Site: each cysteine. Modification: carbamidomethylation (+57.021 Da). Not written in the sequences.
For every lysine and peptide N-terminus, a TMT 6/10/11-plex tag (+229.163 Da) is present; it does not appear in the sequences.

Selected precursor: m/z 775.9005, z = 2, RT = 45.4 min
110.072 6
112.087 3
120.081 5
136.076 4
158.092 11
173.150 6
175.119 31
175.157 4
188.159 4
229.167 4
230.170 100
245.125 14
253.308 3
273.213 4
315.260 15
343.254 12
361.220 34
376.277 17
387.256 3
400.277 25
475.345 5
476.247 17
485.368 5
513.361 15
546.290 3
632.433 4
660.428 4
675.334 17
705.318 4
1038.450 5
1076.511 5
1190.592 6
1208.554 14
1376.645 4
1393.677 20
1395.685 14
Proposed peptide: IGIFGENDDVSR
How sure: high
Also possible: n/a
Elemental formula: C64[13C]4H108N17[15N]O23
Calculated monoisotopic mass: 1549.7939 Da
Intensity explained: 72%
Protein: Sarcoplasmic/endoplasmic reticulum calcium ATPase 2b isoform X1 (atp2a2b, A0ACD6B7I4)
Location: 637-648
Order taken from the database: G5-E6, N7-D8, V10-S11
Fragment annotation: 175.119 (y1+), 361.220 (y3+), 476.247 (y4+), 705.318 (y6+), 1038.450 (y9+), 1208.554 (y11+), 343.254 (b1+), 400.277 (b2+), 513.361 (b3+), 660.428 (b4+), 1190.592 (b9+), 158.092 (y1-NH3+), 245.125 (y2-NH3+), 315.260 (a1+), 485.368 (a3+), 632.433 (a4+), 112.087 (imm R-NH3), 120.081 (imm F), 230.170 (intact tag)

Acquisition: The sample originates from Danio rerio. Sample conditions: material: testis; time: 21 days exposure. The peptides result from digestion with trypsin. Instrument used: Q Exactive.